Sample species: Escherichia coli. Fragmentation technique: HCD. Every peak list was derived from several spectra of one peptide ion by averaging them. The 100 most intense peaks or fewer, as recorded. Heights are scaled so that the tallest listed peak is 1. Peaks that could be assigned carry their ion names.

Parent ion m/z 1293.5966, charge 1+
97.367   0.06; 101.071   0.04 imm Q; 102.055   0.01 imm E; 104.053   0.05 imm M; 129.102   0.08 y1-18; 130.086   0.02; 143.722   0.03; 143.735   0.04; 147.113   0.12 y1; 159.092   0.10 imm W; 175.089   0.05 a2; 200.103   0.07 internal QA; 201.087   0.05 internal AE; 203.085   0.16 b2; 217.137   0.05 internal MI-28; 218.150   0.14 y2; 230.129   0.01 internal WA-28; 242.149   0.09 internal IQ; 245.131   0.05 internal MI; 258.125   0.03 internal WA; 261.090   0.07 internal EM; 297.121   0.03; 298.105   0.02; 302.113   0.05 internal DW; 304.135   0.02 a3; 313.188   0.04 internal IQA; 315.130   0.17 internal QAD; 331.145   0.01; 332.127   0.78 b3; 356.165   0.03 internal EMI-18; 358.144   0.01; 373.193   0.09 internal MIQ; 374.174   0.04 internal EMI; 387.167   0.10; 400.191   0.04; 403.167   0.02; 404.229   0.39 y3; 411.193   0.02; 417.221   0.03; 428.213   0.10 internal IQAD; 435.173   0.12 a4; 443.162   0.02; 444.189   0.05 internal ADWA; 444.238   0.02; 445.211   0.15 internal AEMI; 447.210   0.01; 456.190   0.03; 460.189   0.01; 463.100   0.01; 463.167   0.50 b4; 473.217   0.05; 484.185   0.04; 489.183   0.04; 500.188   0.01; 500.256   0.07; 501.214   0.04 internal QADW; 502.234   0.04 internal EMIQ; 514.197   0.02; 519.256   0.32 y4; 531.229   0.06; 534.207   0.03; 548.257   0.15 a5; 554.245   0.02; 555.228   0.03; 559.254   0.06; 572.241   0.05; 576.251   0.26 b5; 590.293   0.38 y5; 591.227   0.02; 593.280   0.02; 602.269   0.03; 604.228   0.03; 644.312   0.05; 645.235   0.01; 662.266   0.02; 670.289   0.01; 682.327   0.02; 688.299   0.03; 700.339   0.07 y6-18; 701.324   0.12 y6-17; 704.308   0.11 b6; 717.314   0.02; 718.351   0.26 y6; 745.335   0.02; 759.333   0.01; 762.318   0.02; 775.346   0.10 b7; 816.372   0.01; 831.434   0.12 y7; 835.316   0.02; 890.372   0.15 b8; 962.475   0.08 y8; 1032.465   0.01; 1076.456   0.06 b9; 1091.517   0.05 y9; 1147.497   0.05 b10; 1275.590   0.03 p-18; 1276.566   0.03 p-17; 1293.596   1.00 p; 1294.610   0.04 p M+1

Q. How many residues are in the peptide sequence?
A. 11 residues in total.

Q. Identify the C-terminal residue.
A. Lysine, K.

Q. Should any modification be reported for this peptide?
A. No, there is none to report.

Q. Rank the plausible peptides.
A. MAEMIQADWAK, probability 99%

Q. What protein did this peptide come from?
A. Dipeptide-binding protein (dppA, P23847), residues 392 to 402.

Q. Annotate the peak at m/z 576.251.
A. The identity of the m/z 576.251 peak is b5: the first 5 residues (MAEMI), charge 1+.

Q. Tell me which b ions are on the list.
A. b2, b3, b4, b5, b6, b7, b8, b9 and b10.

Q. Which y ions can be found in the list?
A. y1, y2, y3, y4, y5, y6, y7, y8 and y9.